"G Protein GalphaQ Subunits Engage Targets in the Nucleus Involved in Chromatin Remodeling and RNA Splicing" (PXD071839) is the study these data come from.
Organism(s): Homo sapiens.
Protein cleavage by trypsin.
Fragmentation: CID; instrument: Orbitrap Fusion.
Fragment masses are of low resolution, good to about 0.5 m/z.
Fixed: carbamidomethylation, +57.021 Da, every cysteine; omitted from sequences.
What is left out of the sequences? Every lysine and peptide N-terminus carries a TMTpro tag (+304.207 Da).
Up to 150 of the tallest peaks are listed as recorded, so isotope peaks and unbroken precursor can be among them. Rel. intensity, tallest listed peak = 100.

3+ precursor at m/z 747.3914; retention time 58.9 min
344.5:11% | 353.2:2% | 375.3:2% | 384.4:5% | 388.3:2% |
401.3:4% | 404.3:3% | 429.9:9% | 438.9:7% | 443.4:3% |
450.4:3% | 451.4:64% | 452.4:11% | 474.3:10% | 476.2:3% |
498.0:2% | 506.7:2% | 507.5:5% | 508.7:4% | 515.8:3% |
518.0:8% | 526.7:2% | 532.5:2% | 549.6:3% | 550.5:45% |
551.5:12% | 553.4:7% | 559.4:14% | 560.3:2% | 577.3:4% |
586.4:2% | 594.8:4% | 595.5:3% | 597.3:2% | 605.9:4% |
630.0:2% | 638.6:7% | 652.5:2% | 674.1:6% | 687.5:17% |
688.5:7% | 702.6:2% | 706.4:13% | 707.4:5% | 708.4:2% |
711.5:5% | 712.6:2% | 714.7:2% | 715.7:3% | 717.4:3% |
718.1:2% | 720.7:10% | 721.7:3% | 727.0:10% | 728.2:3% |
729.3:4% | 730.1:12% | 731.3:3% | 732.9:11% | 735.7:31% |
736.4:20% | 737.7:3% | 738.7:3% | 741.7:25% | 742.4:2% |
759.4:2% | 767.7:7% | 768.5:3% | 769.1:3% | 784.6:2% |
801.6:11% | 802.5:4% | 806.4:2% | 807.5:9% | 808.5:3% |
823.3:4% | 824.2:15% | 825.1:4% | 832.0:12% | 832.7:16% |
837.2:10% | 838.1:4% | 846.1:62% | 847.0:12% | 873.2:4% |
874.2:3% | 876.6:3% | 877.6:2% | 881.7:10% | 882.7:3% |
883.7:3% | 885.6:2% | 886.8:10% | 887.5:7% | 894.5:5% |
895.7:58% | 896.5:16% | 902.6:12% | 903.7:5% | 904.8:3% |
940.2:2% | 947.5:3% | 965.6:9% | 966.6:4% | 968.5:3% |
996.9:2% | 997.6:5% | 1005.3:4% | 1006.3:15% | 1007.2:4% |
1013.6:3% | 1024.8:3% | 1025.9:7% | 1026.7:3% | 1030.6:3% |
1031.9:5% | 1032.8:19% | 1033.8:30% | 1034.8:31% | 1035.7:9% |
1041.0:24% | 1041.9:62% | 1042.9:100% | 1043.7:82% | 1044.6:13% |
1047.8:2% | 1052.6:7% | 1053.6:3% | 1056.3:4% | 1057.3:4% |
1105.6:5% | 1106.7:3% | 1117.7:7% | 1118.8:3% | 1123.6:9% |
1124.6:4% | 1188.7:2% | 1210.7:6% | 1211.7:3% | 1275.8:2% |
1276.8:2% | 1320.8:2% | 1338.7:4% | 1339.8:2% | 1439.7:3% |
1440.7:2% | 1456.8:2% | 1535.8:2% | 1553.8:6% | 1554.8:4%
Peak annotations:
451.4: y1 +K
550.5: y2 +V
687.5: y3 +H
344.5: y3++
801.6: y4 +N
902.6: y5 +T
1030.6: y6 +Q
1117.7: y7 +S
1188.7: y8 +A
1275.8: y9 +S
832.7: y13++
476.2: b2 +GN
577.3: b3 +T
706.4: b4 +E
807.5: b5 +T
894.5: b6 +S
965.6: b7 +A
1052.6: b8 +S
1123.6: b9 +A
1210.7: b10 +S
1338.7: b11 +Q
1439.7: b12 +T
720.7: b12++
1553.8: b13 +N
846.1: b14++ +H
895.7: b15++ +V
837.2: b14-H2O++
886.8: b15-H2O++
559.4: b3-H2O or y7++
741.7: precursor-H2O+++
452.4: y1 isotope
551.5: y2 isotope
707.4: b4 isotope
802.5: y4 isotope
808.5: b5 isotope
903.7: y5 isotope
966.6: b7 isotope
1053.6: b8 isotope
1118.8: y7 isotope
1124.6: b9 isotope
1211.7: b10 isotope
1276.8: y9 isotope
1339.8: b11 isotope
1440.7: b12 isotope
1554.8: b13 isotope
Call: GNTETSASASQTNHVK, near certain, 99%
Mods: only the fixed ones | Formula: C80[13C]14H156N24[15N]4O34 | Theoretical neutral mass: 2239.1690 Da | Error: -7.4 ppm | Share of listed intensity explained: 39% | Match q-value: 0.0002 | Taxon: Homo sapiens